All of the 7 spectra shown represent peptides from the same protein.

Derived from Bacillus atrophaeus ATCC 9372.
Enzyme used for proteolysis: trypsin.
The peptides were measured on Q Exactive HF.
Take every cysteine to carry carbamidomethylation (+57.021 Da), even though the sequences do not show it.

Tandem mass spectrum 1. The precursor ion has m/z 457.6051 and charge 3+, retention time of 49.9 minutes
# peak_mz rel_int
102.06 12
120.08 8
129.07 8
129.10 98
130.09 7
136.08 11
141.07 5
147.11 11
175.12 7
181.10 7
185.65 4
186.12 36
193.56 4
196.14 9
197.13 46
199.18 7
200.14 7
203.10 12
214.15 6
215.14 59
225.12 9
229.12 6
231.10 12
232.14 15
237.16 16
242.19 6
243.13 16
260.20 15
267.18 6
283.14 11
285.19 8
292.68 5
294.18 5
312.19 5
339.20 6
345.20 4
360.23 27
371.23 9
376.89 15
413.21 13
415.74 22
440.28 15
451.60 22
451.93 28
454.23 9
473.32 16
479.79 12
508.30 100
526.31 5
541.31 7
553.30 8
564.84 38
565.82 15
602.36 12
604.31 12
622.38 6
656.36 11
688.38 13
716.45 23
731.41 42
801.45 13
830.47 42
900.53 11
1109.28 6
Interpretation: ELIGKVEELKGR
Match probability: 0.99
Fragment matches:
y1+ 175.12
y2+ 232.14
y3+ 360.23
y4+ 473.32
y4++ 237.16
y5+ 602.36
y6+ 731.41
y7+ 830.47
y7++ 415.74
y8++ 479.79
y9++ 508.30
y10++ 564.84
y10+++ 376.89
b2+ 243.13
y5-H2O++ 292.68
b2-H2O+ 225.12
b6-NH3++ 312.19
a1+ 102.06
a2+ 215.14
p-H2O+++ 451.60
p-NH3+++ 451.93
int. GK 186.12
int. VE 229.12
int. LK 242.19
int. GKV 285.19
int. ELK 371.23
Probably co-isolated: QITEVLFKHEK [z=3] - y1+ 147.11, y3+ 413.21, y4+ 541.31, y5+ 688.38, y7+ 900.53

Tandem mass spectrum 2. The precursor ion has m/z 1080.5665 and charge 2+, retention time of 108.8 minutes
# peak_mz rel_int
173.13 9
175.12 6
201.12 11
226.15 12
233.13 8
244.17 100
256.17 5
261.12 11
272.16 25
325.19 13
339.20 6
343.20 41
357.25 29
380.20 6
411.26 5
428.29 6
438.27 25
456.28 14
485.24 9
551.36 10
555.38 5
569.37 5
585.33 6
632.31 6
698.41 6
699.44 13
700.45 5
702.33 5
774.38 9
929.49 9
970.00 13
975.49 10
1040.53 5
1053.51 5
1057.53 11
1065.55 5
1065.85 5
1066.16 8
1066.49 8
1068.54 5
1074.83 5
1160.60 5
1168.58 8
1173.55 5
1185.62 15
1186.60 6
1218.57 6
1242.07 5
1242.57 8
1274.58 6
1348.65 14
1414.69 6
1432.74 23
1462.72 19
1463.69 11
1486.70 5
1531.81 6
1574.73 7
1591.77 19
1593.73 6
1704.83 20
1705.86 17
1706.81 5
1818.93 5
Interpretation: TVAAILENYQQDDGSVVIPK
Match probability: 0.99
Fragment matches:
y2+ 244.17
y3+ 357.25
y5+ 555.38
y7+ 699.44
y9+ 929.49
y11+ 1185.62
y12+ 1348.65
y13+ 1462.72
y14+ 1591.77
b2+ 201.12
b3+ 272.16
b4+ 343.20
b5+ 456.28
b6+ 569.37
b7+ 698.41
b16+ 1704.83
y2-H2O+ 226.15
y10-NH3+ 1040.53
y11-NH3+ 1168.58
y14-NH3+ 1574.73
b4-H2O+ 325.19
b5-H2O+ 438.27
b6-H2O+ 551.36
a2+ 173.13
a5+ 428.29
int. AAI 256.17

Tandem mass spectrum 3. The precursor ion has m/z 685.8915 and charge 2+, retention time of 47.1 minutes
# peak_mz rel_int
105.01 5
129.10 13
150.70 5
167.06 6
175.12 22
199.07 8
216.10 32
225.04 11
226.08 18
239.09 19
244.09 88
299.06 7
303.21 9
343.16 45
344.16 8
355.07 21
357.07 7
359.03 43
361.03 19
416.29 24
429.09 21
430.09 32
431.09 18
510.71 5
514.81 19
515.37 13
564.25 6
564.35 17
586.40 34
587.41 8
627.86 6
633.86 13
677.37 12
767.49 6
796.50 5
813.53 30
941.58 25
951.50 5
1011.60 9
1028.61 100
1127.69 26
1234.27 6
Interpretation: NEVSQQVAVLKR
Match probability: 0.99
Fragment matches:
y1+ 175.12
y2+ 303.21
y3+ 416.29
y4+ 515.37
y5+ 586.40
y7+ 813.53
y8+ 941.58
y9+ 1028.61
y9++ 514.81
y10+ 1127.69
y10++ 564.35
b2+ 244.09
b3+ 343.16
y7-NH3+ 796.50
y9-NH3+ 1011.60
b2-H2O+ 226.08
a2+ 216.10
p-NH3++ 677.37

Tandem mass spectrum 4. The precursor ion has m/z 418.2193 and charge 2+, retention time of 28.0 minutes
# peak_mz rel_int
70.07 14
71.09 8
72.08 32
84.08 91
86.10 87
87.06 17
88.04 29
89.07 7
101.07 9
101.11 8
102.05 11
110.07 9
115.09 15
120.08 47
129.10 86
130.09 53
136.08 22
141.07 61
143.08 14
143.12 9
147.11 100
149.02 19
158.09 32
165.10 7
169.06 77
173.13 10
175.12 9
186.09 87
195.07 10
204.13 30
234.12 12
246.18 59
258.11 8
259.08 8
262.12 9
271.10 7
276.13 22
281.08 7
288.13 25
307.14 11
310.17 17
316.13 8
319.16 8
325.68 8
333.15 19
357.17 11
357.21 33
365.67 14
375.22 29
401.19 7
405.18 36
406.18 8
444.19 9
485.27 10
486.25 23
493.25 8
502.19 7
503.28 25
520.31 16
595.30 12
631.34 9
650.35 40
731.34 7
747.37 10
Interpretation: ANFQEVK
Match probability: 0.99
Fragment matches:
y1+ 147.11
y2+ 246.18
y3+ 375.22
y4+ 503.28
y5+ 650.35
y5++ 325.68
b2+ 186.09
b3+ 333.15
y1-H2O+ 129.10
y1-NH3+ 130.09
y3-H2O+ 357.21
y4-H2O+ 485.27
y4-NH3+ 486.25
y6-NH3+ 747.37
b2-NH3+ 169.06
b3-NH3+ 316.13
b4-NH3+ 444.19
a2+ 158.09
int. NF-CO 234.12
int. QE 258.11
int. NF 262.12
int. FQ 276.13
int. FQE 405.18
Imm-V 72.08
Imm-K-NH3 84.08
Imm-N 87.06
Imm-Q 101.07
Imm-K 101.11
Imm-E 102.05
Imm-F 120.08

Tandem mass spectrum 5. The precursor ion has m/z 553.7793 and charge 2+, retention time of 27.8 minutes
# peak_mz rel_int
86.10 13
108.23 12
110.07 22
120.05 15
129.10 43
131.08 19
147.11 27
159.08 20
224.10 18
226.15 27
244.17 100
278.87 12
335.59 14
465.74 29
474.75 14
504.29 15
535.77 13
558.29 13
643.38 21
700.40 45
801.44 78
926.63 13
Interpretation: ASM[Oxidation]TGTGQLPK
Match probability: 0.99
Fragment matches:
y1+ 147.11
y2+ 244.17
y6+ 643.38
y7+ 700.40
y8+ 801.44
y9++ 474.75
b2+ 159.08
y1-H2O+ 129.10
y2-H2O+ 226.15
y9-H2O++ 465.74
a2+ 131.08
Imm-L/I 86.10

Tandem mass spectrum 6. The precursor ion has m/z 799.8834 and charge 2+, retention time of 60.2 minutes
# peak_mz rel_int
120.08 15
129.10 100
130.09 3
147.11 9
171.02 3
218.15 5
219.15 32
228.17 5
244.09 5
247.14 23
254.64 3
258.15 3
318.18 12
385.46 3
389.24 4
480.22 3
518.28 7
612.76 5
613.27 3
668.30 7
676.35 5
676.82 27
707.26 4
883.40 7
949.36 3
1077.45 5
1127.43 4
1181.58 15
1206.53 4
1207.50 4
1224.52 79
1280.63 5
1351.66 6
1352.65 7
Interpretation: FVKPEDSYDELEK
Match probability: 0.99
Fragment matches:
y1+ 147.11
y3+ 389.24
y4+ 518.28
y7+ 883.40
y10+ 1224.52
y10++ 612.76
y11++ 676.82
b2+ 247.14
y1-H2O+ 129.10
y1-NH3+ 130.09
y2-H2O+ 258.15
y10-H2O+ 1206.53
y10-NH3+ 1207.50
y11-NH3++ 668.30
a2+ 219.15
int. VK 228.17
int. PEDSYD 707.26
Imm-F 120.08

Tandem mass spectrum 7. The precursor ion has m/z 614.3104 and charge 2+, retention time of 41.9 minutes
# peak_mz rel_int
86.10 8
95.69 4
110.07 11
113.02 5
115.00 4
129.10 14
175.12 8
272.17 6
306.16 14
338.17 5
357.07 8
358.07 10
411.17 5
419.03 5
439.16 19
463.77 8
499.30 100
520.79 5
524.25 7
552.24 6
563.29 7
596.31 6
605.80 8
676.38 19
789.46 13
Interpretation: DADHIIKEMR
Match probability: 0.99
Fragment matches:
y1+ 175.12
y2+ 306.16
y4+ 563.29
y5+ 676.38
y6+ 789.46
y7++ 463.77
b4+ 439.16
b5+ 552.24
a5+ 524.25
p-NH3++ 605.80
Imm-L/I 86.10
Imm-H 110.07

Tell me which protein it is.
Serine--tRNA ligase (serS, A0ABM5M3A6).

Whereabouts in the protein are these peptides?
ANFQEVK (9-15), ELIGKVEELKGR (40-51), NEVSQQVAVLKR (53-64), DADHIIKEMR (68-77), ASMTGTGQLPK (203-213), FVKPEDSYDELEK (289-301), TVAAILENYQQDDGSVVIPK (392-411).

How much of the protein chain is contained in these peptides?
85 of 425 residues covered (20%).